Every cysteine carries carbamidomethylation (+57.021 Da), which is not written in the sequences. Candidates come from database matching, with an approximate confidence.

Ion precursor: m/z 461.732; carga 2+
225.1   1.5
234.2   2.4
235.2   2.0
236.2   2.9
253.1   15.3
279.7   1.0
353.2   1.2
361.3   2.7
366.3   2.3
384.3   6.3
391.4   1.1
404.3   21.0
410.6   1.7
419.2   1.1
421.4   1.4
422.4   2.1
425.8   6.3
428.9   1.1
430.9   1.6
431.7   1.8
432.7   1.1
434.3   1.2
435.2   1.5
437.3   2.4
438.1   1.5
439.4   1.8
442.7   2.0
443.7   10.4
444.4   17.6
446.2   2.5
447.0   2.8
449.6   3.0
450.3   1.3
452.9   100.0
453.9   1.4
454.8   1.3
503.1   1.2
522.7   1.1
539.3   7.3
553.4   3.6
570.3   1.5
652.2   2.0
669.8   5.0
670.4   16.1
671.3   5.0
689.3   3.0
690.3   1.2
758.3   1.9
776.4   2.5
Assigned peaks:
* 452.9 = prec-H2O 2+
* 404.3 = y_6 2+
* 670.4 = y_5
* 253.1 = b_2
* 539.3 = y_4
* 384.3 = b_3
* 671.3 = y_5 isotope
* 366.3 = b_3-H2O
Proposed peptide: DHMWLSK(+6) (very high)
Theoretical neutral mass: 921.4474 Da | Bond coverage: 3 of 6 | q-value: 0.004 | Order not fixed by the main ion series: W4-K7

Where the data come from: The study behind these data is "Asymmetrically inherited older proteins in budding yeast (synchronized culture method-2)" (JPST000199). Organism(s): Saccharomyces cerevisiae. Sample details: run type: fraction series; material: mother cells; time: one synchronized cell cycle from virgin G1 cells; fraction: 15. For digestion, trypsin was used. Instrument | LTQ Orbitrap. Fragment tolerance: 0.5 m/z.